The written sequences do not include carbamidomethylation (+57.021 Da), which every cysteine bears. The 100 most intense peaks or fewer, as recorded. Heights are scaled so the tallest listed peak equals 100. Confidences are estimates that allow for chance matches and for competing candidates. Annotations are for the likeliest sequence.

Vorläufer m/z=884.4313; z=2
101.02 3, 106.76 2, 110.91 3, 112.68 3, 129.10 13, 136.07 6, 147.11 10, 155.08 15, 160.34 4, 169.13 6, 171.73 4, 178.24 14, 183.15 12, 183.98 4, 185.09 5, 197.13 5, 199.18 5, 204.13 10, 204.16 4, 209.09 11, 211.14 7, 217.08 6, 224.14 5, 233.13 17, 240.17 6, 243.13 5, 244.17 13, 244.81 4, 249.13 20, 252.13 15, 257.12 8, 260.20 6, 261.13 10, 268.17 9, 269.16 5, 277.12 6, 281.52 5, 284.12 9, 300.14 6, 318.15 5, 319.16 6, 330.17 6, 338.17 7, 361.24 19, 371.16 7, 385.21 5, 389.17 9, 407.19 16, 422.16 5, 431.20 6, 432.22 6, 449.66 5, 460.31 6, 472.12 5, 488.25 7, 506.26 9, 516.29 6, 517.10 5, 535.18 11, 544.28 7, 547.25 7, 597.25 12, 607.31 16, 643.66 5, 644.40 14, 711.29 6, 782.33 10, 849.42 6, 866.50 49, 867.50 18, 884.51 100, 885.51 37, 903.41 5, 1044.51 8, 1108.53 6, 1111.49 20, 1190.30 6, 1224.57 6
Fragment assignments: 1111.49 (y_10); 249.13 (a_2); 129.10 (y_1-H2O); 597.25 (y_5); 782.33 (y_7); 204.13 (y_2); 147.11 (y_1); 268.17 (int IGP); 544.28 (b_5); 136.07 (immonium Y); 431.20 (b_4); 277.12 (b_2); 711.29 (y_6); 1224.57 (y_11); 319.16 (y_3); 330.17 (int ISE)
Candidates:
1. M(+31.99)IGPIISELANDYDGK - high
Monoisotopic mass: 1766.8397 Da
Intensity explained: 19%
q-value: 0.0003
Organism: Prevotella intermedia

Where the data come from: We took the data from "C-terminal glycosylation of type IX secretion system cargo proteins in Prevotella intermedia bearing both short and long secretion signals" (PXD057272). Taxonomy: Prevotella intermedia ATCC 25611 = DSM 20706. Conditions of this sample: strain: ATCC 25611; medium: brain-heart infusion and tryptic soy broth with hemin, vitamin K and cysteine; time: 24 h growth. Digestion: trypsin. Spectra were acquired on Orbitrap Fusion Lumos.